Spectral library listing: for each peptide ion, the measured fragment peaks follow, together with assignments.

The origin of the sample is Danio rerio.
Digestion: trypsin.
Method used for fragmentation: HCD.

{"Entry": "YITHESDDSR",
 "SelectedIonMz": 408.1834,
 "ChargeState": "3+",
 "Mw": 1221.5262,
 "masses": [129.103, 130.087, 136.076, 147.045, 147.113, 155.082, 156.077, 166.062, 167.093, 175.119, 195.088, 202.625, 211.120, 216.622, 222.088, 225.099, 226.083, 227.217, 232.141, 239.114, 242.618, 243.110, 249.160, 251.151, 260.198, 262.152, 267.109, 295.178, 347.168, 352.679, 368.158, 371.230, 376.219, 377.178, 396.549, 402.553, 405.227, 418.213, 423.173, 432.237, 433.220, 447.234, 447.726, 456.240, 473.696, 502.299, 520.252, 530.240, 559.263, 577.275, 579.238, 584.197, 594.300, 613.333, 687.379, 690.271, 705.334, 708.281, 757.385, 774.414, 818.397, 819.378, 845.341, 947.430],
 "heights": [1542, 1343, 10000, 544, 1434, 941, 401, 420, 595, 529, 783, 1154, 358, 543, 384, 341, 346, 795, 396, 1891, 378, 441, 1462, 451, 542, 4419, 596, 439, 557, 356, 601, 573, 320, 704, 392, 407, 530, 754, 2189, 343, 881, 333, 321, 582, 1655, 529, 515, 322, 552, 491, 1799, 589, 959, 339, 357, 403, 406, 3630, 465, 964, 324, 324, 712, 320],
 "assignment": ["", "", "Y immonium", "", "", "", "", "", "", "y1", "", "", "int(TH-CO)", "", "", "", "", "", "", "int(TH)", "", "", "a2", "", "", "y2", "int(HE)", "", "", "", "int(THE)", "", "", "y3", "", "", "", "", "y7++", "", "", "", "", "", "y8++", "", "", "y9++", "", "", "y5", "", "", "", "", "y6-H2O", "", "y6", "", "", "", "", "y7", ""]}
Match probability: 99%

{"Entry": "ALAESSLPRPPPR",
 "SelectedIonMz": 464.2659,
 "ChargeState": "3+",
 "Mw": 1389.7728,
 "masses": [147.113, 157.134, 159.077, 171.113, 173.092, 175.119, 185.092, 185.129, 187.072, 187.089, 199.108, 201.088, 201.124, 211.144, 215.140, 227.103, 227.218, 232.117, 235.094, 237.136, 249.124, 250.127, 254.162, 256.166, 277.119, 278.122, 290.122, 294.168, 316.113, 317.134, 334.140, 335.144, 348.719, 351.707, 357.142, 360.220, 416.762, 436.190, 449.253, 460.278, 466.278, 470.334, 503.794, 559.311, 568.316, 574.295, 585.824, 587.291, 594.829, 601.333, 603.835, 659.400, 660.375, 665.327, 696.431, 700.372, 702.406, 719.432, 732.372, 741.391, 757.437, 758.421, 796.371, 989.556],
 "heights": [338, 4663, 392, 227, 396, 708, 181, 1743, 1062, 279, 292, 486, 454, 138, 153, 208, 418, 141, 246, 182, 158, 224, 156, 139, 406, 912, 138, 199, 147, 150, 160, 440, 217, 267, 242, 271, 212, 184, 167, 317, 878, 278, 2462, 356, 2595, 280, 149, 262, 384, 303, 10000, 143, 419, 290, 227, 318, 1288, 190, 225, 319, 225, 216, 205, 253],
 "assignment": ["", "a2", "", "", "int(AE-CO)", "y1", "", "b2", "", "", "", "int(AE)", "int(SL)", "int(LP)", "", "", "", "", "", "", "", "", "y2-H2O", "b3", "", "", "", "", "", "", "", "", "", "y6-NH3++", "", "y6++", "y7++", "", "y4-NH3", "y8++", "y4", "", "y9++", "y10-H2O++", "y10++", "", "", "", "y11-H2O++", "", "y11++", "", "y12++", "", "", "", "y6-NH3", "y6", "", "", "", "", "", "y9-NH3"]}
Match probability: 99%